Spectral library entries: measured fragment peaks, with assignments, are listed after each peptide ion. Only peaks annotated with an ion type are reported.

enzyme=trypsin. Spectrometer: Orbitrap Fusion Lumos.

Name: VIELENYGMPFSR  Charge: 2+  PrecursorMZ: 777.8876
136.07	41	Imm-Y
175.12	71	y1
185.16	100	a2
213.16	57	b2
342.20	36	b3
489.24	17	y4-NH3
506.27	64	y4
694.33	59	y6
857.40	35	y7
971.44	57	y8
1100.48	61	y9
1213.57	45	y10
1342.61	45	y11
Match confidence: very strong